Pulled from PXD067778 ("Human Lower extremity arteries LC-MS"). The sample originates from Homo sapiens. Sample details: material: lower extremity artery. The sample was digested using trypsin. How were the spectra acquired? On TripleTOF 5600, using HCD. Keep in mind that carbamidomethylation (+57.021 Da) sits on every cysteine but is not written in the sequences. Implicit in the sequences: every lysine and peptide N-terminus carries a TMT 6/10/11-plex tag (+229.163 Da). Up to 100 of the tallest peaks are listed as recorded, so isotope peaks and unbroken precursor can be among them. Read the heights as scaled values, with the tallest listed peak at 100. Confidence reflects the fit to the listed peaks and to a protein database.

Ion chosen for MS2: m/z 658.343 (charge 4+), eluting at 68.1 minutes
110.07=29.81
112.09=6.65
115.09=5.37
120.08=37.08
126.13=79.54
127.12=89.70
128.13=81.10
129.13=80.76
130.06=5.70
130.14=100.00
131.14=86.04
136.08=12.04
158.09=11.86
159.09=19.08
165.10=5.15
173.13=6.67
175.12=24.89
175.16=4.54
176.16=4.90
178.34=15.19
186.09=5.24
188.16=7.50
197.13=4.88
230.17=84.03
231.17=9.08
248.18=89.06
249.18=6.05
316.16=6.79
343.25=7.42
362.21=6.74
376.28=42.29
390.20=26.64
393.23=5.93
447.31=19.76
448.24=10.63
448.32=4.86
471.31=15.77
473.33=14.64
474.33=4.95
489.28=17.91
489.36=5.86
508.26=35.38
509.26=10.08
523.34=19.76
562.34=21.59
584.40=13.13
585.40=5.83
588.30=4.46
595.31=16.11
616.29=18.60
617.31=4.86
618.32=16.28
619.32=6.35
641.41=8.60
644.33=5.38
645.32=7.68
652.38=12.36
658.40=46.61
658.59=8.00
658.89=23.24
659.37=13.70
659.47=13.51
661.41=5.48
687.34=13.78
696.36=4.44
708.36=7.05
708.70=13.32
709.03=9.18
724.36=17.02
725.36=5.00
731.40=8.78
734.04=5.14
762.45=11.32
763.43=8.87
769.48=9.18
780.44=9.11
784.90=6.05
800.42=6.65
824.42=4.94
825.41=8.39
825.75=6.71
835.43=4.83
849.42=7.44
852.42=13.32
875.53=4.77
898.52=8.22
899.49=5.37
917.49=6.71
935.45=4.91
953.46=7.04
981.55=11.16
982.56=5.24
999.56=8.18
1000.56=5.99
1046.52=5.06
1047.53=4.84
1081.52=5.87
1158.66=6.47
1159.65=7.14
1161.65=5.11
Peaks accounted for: 175.12 (y1 +R); 489.28 (y5); 618.32 (y6 +E); 731.40 (y7 +I); 917.49 (y8 +W); 1046.52 (y9 +E); 708.36 (y17 3+); 393.23 (b1 +Y); 508.26 (b2 +D); 645.32 (b3 +H); 158.09 (y1-NH3); 316.16 (y3-NH3); 110.07 (imm. H); 112.09 (imm. R-NH3); 136.08 (imm. Y); 159.09 (imm. W); 230.17 (cleaved tag); 126.13 (tag reporter); 127.12 (tag reporter); 128.13 (tag reporter); 129.13 (tag reporter); 130.14 (tag reporter); 131.14 (tag reporter); 231.17 (cleaved tag iso1); 509.26 (b2 iso1); 619.32 (y6 iso1); 708.70 (y17 3+ iso1); 709.03 (y17 3+ iso2); 1047.53 (y9 iso1)
Putative peptide: YDHQREQELREWIEGVTGR, 0.90
Mods: only the fixed ones
Formula: C111[13C]4H177N34[15N]O36
Theoretical neutral mass: 2629.3200 Da
Explained intensity: 51%
Bonds covered: 9 of 18
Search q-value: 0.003
Protein match: Calponin-1 (CNN1, P51911)
Species: Homo sapiens
Measured neutral mass: 2629.343 Da